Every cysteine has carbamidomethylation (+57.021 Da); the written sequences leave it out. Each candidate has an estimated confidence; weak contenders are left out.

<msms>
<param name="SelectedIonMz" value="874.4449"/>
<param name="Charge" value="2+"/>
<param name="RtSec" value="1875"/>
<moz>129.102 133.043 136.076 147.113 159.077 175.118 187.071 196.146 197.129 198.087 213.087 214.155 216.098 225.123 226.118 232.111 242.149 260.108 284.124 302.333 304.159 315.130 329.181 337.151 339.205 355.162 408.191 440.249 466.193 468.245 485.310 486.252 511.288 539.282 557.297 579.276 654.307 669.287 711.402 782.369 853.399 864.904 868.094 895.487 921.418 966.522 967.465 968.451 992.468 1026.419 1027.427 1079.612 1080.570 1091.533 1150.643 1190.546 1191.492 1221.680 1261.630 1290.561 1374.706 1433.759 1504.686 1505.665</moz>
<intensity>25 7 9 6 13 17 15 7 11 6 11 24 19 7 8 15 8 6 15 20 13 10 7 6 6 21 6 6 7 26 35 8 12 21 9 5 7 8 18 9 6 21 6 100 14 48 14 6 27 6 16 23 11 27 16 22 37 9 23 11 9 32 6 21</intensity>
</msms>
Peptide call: DAQPDAALAPSPEPQIK [firm]
Modifications: none | Matched intensity: 47% | Cleavages seen: 10 of 16
Marked peaks: 895.487 y8 | 966.522 y9 | 485.310 y4 | 1433.759 y14 | 468.245 int(EPQI) | 129.102 y1-H2O | 1079.612 y10 | 539.282 int(PDAALA) | 355.162 int(EPQ) | 711.402 y6 | 1150.643 y11 | 187.071 b2 | 284.124 int(PDA) | 159.077 a2 | 315.130 b3 | 1221.680 y12 | 782.369 b8 | 669.287 b7 | 337.151 int(EPQ-H2O) | 339.205 int(PQI) | 147.113 y1 | 853.399 b9

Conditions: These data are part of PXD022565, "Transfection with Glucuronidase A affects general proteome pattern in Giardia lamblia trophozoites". The sample comes from Giardia duodenalis assemblage B. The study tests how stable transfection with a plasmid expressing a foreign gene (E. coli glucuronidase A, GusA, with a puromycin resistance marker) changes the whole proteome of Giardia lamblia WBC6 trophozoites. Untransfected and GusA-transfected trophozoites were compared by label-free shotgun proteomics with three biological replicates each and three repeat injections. Sample details: strain: WBC6; material: trophozoites; genotype: wild type (untransfected); medium: modified TYI-S-33. The proteins were cleaved with trypsin. MS2 spectra: HCD, acquired on Q Exactive HF.